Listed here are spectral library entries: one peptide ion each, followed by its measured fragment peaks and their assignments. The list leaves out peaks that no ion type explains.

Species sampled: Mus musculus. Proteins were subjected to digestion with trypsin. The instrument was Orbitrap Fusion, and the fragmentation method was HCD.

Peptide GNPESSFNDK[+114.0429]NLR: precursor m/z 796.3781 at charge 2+
120.080	4	immonium F
155.045	4	b2-17
172.072	9	b2
175.119	11	y1
199.108	30	PE-28 internal
227.103	42	PE internal
252.098	7	b3-17
269.125	5	b3
288.203	5	y2
296.122	5	PES-18 internal
314.134	20	PES internal
341.143	2	NPE internal
370.171	3	a4
381.141	9	b4-17
398.166	2	b4
401.167	4	PESS internal
402.245	9	y3
468.174	5	b5-17
510.768	2	y7^2+
597.800	4	y9^2+
644.384	25	y4
701.840	8	y11-18^2+
702.338	12	y11-17^2+
710.844	34	y11^2+
759.414	17	y5
856.426	6	y6-17
873.454	38	y6
1003.489	3	y7-17
1020.520	37	y7
1089.544	3	y8-18
1090.537	6	y8-17
1107.554	50	y8
1176.566	6	y9-18
1177.570	11	y9-17
1194.587	100	y9
1305.606	7	y10-18
1323.633	26	y10
1402.674	2	y11-18
1403.674	2	y11-17
1420.685	15	y11
Conf.: 99%